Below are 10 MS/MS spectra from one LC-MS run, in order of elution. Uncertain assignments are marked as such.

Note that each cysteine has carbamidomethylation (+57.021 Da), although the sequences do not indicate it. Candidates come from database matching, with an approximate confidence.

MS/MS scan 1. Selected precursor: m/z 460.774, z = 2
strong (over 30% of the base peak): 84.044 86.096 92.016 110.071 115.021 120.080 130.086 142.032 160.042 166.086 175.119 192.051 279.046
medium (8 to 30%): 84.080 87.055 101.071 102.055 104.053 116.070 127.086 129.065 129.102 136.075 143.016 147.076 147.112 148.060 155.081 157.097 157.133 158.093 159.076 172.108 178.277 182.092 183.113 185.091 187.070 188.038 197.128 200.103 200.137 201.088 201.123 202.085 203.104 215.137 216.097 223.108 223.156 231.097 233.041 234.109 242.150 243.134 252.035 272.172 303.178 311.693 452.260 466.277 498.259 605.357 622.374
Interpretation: QAVPPRPR, probability 50%
Explained peaks:
y1+ 175.119
Q-NH3 immonium 84.044
a1+ 101.071
y5++ 311.693
b2-H2O+ 182.092
y2+ 272.172
a2+ 172.108
b2+ 200.103
y5+ 622.374
y5-NH3++ 303.178
y5-NH3+ 605.357
y1-NH3+ 158.093
precursor-NH3++ 452.260

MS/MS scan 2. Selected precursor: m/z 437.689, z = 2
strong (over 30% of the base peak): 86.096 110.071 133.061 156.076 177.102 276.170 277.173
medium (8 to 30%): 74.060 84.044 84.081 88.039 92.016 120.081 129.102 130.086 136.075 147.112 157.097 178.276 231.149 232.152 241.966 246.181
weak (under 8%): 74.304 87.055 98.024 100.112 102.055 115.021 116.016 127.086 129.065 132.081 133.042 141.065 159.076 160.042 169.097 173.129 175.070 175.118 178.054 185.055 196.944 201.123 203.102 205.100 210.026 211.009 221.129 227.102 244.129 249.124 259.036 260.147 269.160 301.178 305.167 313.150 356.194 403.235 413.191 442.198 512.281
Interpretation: DCSGVSLH, probability 50%
Explained peaks:
y1+ 156.076
L/I immonium 86.096
H immonium 110.071
a1+ 88.039
y3+ 356.194
C(cam) immonium 133.042
y5+ 512.281
y2+ 269.160

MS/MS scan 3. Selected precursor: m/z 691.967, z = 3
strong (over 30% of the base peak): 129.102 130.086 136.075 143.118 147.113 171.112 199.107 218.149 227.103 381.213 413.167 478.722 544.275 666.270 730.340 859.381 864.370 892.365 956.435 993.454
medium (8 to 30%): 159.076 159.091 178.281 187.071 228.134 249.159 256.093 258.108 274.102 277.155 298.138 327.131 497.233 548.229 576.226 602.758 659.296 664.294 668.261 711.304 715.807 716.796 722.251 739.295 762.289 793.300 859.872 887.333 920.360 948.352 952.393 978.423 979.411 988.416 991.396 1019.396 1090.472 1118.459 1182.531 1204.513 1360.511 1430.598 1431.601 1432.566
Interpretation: VAGESAEPEPEPEADYYAK, carrying a sodium ion in place of a proton (+21.982 Da) at an undetermined site, probability 90%
From protein: Transforming growth factor beta-1 proprotein (TGFB1, P01137)
Protein positions: 88-106
Taxon: Homo sapiens
Explained peaks:
y8+ 956.435
a2+ 143.118
Y immonium 136.075
b9+ 892.365
internal EP 227.103
b2+ 171.112
internal EP-CO 199.107
y2+ 218.149
a9+ 864.370
y3+ 381.213
y4+ 544.275
y6+ 730.340
y1+ 147.113
y7+ 859.381
y1-H2O+ 129.102
internal PEAD 413.167
y8++ 478.722
y1-NH3+ 130.086
a11+ 1090.472
y12+ isotope 1431.601
y12+ 1430.598
b11+ 1118.459
b3+ 228.134
internal GE 187.071
y17++ 952.393
internal YY 327.131
y10+ 1182.531
internal PEADY 576.226
y5+ 659.296
internal AEP 298.138
internal PEADYY 739.295
internal SA 159.076
b6-H2O+ 497.233
y12++ 715.807
internal AGE 258.108
internal GES-H2O 256.093
internal GES 274.102

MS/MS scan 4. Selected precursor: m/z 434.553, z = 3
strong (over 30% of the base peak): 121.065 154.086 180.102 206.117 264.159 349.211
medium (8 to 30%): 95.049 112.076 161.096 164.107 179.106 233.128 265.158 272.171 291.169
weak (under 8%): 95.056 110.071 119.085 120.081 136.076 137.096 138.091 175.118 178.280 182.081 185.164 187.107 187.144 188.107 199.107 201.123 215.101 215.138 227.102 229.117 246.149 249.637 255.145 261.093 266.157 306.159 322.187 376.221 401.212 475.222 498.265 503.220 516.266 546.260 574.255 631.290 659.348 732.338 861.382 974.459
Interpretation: IDVLETDGHFR, probability 90%
PTMs: none
Intensity explained: 4%
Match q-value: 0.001
From protein: Nucleobindin-1 (NUCB1, Q02818)
Protein positions: 59-69
Taxon: Homo sapiens
Explained peaks:
y1+ 175.118
y4+ 516.266
y6+ 732.338
y7+ 861.382
H immonium 110.071
y2+ 322.187
a2+ 201.123
F immonium 120.081
y5+ 631.290
b2+ 229.117
y8+ 974.459

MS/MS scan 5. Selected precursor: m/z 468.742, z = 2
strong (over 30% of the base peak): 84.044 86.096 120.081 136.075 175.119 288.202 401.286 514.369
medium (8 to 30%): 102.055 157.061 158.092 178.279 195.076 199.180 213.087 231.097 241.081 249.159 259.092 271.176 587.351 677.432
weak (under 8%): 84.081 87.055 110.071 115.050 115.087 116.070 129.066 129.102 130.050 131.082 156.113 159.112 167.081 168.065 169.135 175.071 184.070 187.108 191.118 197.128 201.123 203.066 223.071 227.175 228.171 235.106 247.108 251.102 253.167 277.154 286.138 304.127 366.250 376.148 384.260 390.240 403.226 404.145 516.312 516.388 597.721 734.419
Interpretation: SDFALDIR, probability 99%
PTMs: none
Intensity explained: 36%
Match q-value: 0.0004
From protein: Peptidyl-glycine alpha-amidating monooxygenase (PAM, P19021)
Protein positions: 55-62
Taxon: Homo sapiens
Explained peaks:
L/I immonium 86.096
y2+ 288.202
y1+ 175.119
F immonium 120.081
y2-NH3+ 271.176
y1-NH3+ 158.092
y5+ 587.351
b2+ 203.066
y4+ 516.312
a2+ 175.071
y3+ 403.226
y6+ 734.419

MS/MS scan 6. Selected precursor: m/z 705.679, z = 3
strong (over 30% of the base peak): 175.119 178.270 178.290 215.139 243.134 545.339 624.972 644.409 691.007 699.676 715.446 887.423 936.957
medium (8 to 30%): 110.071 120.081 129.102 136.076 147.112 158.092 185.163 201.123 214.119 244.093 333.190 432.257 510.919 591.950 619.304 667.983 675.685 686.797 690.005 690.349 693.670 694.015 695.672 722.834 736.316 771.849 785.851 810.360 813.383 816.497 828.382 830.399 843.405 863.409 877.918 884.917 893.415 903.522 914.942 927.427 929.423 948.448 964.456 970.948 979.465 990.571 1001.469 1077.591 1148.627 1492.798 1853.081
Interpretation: IEVNESGTVASSSTAVIVSAR + a calcium ion in place of two protons (+37.947 Da) (site open), probability 90%
From protein: Plasminogen activator inhibitor 1 (SERPINE1, P05121)
Protein positions: 349-369
Taxon: Homo sapiens
Explained peaks:
b2+ 243.134
a2+ 215.139
y5+ 545.339
y7+ 715.446
y1+ 175.119
precursor-H2O+++ 699.676
y19++ 936.957
y19+++ 624.972
y6+ 644.409
y18++ 887.423
y4+ 432.257
y20++ 1001.469
y9+ 903.522
y8+ 816.497
y10+ 990.571
y20+++ 667.983
y11+ 1077.591
y12+ 1148.627
y3+ 333.190
y17++ 830.399
y16+ 1492.798
y18+++ 591.950
internal VN 214.119
internal TV 201.123
y1-NH3+ 158.092

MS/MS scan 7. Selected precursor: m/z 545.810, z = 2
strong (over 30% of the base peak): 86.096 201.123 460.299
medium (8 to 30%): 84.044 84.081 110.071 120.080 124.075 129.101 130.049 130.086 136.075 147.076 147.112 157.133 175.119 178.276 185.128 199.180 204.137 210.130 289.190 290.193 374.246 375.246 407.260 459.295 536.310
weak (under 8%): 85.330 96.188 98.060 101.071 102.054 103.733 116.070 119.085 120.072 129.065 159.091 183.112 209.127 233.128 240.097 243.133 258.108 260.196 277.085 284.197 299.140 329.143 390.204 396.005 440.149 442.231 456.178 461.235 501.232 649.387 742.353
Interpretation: LAEQLEFIK, probability 90%
PTMs: none
Intensity explained: 37%
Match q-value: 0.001
From protein: Laminin subunit beta-1 (LAMB1, P07942)
Protein positions: 1302-1310
Taxon: Homo sapiens
Explained peaks:
L/I immonium 86.096
F immonium 120.080
a2+ 157.133
E-H2O immonium 84.044
b2+ 185.128
y1+ 147.112
y1-H2O+ 129.101
y4+ 536.310
y1-NH3+ 130.086
K-NH3 immonium 84.081
y3+ 407.260
Q immonium 101.071
E immonium 102.054
y2+ 260.196
y5+ 649.387
b4+ 442.231
internal AEQ 329.143

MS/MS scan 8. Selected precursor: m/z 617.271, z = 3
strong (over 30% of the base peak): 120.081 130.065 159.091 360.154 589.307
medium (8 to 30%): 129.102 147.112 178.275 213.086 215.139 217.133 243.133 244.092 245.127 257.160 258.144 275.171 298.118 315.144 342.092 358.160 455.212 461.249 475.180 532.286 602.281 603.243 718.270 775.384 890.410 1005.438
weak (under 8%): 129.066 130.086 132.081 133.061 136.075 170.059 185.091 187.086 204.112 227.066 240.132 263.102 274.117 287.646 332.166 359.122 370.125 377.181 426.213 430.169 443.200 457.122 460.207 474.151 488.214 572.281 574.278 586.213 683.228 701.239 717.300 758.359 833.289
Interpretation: IEDPFDQDDWGAWQK, probability 99%
PTMs: none
Intensity explained: 79%
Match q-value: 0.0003
From protein: Alpha-enolase (ENO1, P06733)
Protein positions: 292-306
Taxon: Homo sapiens
Explained peaks:
W immonium 159.091
y5+ 589.307
internal DPF 360.154
F immonium 120.081
internal WQ 315.144
y2-NH3+ 258.144
y3+ 461.249
y6+ 775.384
internal PF-CO 217.133
b3+ 358.160
a2+ 215.139
internal DPFD 475.180
y2+ 275.171
internal PFDQDD 718.270
b2+ 243.133
y2-H2O+ 257.160
y4+ 532.286
y1+ 147.112
internal DQ 244.092
b4+ 455.212
y8+ 1005.438
internal PFDQD 603.243
b5+ 602.281
y7+ 890.410
internal DP 213.086
y1-H2O+ 129.102
internal PF 245.127
y5-NH3+ 572.281
internal PFDQ 488.214
internal DP-CO 185.091
y1-NH3+ 130.086
internal DQD 359.122
b6+ 717.300
internal DWGA 430.169
internal GA 129.066
internal FD 263.102
y6-NH3+ 758.359
internal GAWQ 443.200

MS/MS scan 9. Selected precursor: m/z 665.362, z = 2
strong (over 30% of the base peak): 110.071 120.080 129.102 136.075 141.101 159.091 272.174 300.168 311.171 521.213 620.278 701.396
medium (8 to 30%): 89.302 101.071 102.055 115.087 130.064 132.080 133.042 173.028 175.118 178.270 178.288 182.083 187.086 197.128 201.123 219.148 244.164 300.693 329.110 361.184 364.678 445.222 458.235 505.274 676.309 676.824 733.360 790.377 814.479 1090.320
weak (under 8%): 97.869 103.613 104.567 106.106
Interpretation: LWTDIPVNFPK, probability 99%
PTMs: none
Intensity explained: 36%
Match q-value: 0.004
From protein: Galactocerebrosidase (GALC, P54803)
Protein positions: 650-660
Taxon: Homo sapiens
Explained peaks:
F immonium 120.080
y6+ 701.396
a2+ 272.174
internal PVN 311.171
b2+ 300.168
y1-H2O+ 129.102
W immonium 159.091
y2+ 244.164
internal VNF 361.184
y7+ 814.479
y4+ 505.274
internal PVNF 458.235

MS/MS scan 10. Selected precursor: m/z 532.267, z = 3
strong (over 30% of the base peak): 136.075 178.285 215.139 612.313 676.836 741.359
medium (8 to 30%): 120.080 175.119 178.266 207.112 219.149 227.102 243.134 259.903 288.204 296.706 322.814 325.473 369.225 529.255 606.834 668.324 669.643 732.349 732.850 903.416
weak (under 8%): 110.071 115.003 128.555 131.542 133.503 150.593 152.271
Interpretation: IEEFLEAVLCPPR with a sodium ion in place of a proton (+21.982 Da) (unlocalised), probability 90%
From protein: Chloride intracellular channel protein 1 (CLIC1, O00299)
Protein positions: 80-92
Taxon: Homo sapiens
Explained peaks:
y11++ 676.836
y12++ 741.359
a2+ 215.139
y10++ 612.313
F immonium 120.080
y4+ 529.255
b2+ 243.134
y1+ 175.119
y3+ 369.225
y12-NH3++ 732.850
y12-H2O++ 732.349
y11-NH3++ 668.324

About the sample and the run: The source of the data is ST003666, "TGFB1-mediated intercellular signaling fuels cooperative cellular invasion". Organism(s): Homo sapiens. Conditioned media from leader and follower cultures; label-free LC-MS/MS proteomics on Orbitrap Fusion Lumos, searched against human UniProtKB/Swiss-Prot. Experimental condition: material: conditioned medium; strain: follower subpopulation. enzyme=trypsin. Spectra were recorded on Thermo Orbitrap Fusion Lumos Tribrid using HCD fragmentation.